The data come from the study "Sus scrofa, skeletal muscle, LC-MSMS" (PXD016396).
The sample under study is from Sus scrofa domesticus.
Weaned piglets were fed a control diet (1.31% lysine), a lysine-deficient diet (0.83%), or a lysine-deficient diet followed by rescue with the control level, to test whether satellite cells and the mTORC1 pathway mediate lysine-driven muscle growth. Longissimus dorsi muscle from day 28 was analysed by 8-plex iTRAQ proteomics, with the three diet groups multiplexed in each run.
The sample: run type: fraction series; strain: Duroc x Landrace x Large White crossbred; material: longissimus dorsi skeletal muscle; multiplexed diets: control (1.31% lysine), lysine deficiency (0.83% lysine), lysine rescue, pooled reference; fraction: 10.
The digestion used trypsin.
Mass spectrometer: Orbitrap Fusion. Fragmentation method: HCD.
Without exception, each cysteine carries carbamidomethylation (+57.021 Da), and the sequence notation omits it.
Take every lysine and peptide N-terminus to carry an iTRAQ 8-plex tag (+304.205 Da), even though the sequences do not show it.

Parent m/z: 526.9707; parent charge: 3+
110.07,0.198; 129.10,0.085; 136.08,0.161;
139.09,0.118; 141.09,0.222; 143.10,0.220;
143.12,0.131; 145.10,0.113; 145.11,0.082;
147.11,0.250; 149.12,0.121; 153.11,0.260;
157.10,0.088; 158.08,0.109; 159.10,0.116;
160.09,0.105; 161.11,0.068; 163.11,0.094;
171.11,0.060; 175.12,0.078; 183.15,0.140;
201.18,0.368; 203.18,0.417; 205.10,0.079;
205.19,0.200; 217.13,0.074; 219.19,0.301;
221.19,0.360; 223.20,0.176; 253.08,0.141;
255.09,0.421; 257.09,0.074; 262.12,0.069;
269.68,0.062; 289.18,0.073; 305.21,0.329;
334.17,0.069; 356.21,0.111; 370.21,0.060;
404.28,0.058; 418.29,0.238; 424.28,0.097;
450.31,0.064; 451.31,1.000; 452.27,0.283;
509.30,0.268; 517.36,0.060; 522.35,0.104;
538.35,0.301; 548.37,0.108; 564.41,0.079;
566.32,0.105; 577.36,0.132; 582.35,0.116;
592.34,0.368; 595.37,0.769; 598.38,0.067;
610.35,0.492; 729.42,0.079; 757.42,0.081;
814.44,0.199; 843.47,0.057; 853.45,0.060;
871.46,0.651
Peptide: FGTFGGLGSK, probability 0.99
Mods: only the fixed ones
Molecular formula: C59[13C]14H115N17[15N]2O19
Error: -7.9 ppm
Cleavages seen: 8 of 9
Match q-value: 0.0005
Order not fixed by the main ion series: F1-G2
Fragment matches:
110.07,0.198 unknown; 129.10,0.085 unknown; 136.08,0.161 unknown;
139.09,0.118 unknown; 141.09,0.222 unknown; 143.10,0.220 unknown;
143.12,0.131 unknown; 145.10,0.113 unknown; 145.11,0.082 unknown;
147.11,0.250 unknown; 149.12,0.121 unknown; 153.11,0.260 unknown;
157.10,0.088 unknown; 158.08,0.109 unknown; 159.10,0.116 unknown;
160.09,0.105 unknown; 161.11,0.068 unknown; 163.11,0.094 unknown;
171.11,0.060 unknown; 175.12,0.078 unknown; 183.15,0.140 unknown;
201.18,0.368 unknown; 203.18,0.417 unknown; 205.10,0.079 unknown;
205.19,0.200 unknown; 217.13,0.074 unknown; 219.19,0.301 unknown;
221.19,0.360 unknown; 223.20,0.176 unknown; 253.08,0.141 unknown;
255.09,0.421 unknown; 257.09,0.074 unknown; 262.12,0.069 internal FGG;
269.68,0.062 y(2)++; 289.18,0.073 y(3)-H2O++; 305.21,0.329 unknown;
334.17,0.069 unknown; 356.21,0.111 unknown; 370.21,0.060 unknown;
404.28,0.058 unknown; 418.29,0.238 unknown; 424.28,0.097 a(1);
450.31,0.064 unknown; 451.31,1.000 y(1); 452.27,0.283 unknown;
509.30,0.268 b(2); 517.36,0.060 unknown; 522.35,0.104 unknown;
538.35,0.301 y(2); 548.37,0.108 unknown; 564.41,0.079 unknown;
566.32,0.105 unknown; 577.36,0.132 y(3)-H2O; 582.35,0.116 a(3);
592.34,0.368 b(3)-H2O; 595.37,0.769 y(3); 598.38,0.067 unknown;
610.35,0.492 b(3); 729.42,0.079 a(4); 757.42,0.081 b(4);
814.44,0.199 b(5); 843.47,0.057 a(6); 853.45,0.060 b(6)-H2O;
871.46,0.651 b(6)